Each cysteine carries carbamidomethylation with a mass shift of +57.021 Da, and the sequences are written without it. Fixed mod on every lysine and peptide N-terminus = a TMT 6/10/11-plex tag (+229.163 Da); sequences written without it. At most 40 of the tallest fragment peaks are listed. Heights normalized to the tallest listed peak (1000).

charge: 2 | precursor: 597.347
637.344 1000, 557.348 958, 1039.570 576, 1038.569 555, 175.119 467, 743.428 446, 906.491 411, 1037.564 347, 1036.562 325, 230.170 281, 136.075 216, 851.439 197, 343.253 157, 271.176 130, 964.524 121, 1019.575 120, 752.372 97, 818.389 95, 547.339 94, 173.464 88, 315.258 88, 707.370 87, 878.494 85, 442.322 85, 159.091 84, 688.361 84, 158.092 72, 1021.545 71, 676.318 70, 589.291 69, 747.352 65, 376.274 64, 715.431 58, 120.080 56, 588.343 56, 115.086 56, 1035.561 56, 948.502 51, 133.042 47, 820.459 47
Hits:
1) LVDWYLR 99%
Formula: C55[13C]4H89N12[15N]O13 | Calculated mass: 1192.6807 Da | Protein's organism: Chaetomium thermophilum | Neutral mass: 1192.679 Da | Stretches of unproven order: none
Peak identities: 175.119 y1 +R, 637.344 y4 +WYL, 752.372 y5 +D, 851.439 y6 +V, 343.253 b1 +L, 442.322 b2 +V, 557.348 b3 +D, 743.428 b4 +W, 906.491 b5 +Y, 1019.575 b6 +L, 158.092 y1-NH3, 271.176 y2-NH3, 315.258 a1, 715.431 a4, 878.494 a5, 588.343 precursor-H2O 2+, 136.075 immonium Y, 159.091 immonium W, 230.170 tag ion

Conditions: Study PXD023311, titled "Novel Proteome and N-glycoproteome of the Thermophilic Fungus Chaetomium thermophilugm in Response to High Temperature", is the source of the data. The analysed material came from Thermochaetoides thermophila. Conditions of this sample: strain: CGMCC 3.17990; material: mycelium; medium: CCM medium; time: 3 days growth; temperature: 30, 50 and 55 °C mixed in one TMT set; fraction: 4. The enzyme used for digestion was trypsin. The instrument in this experiment was Q Exactive Plus; ions were fragmented by HCD.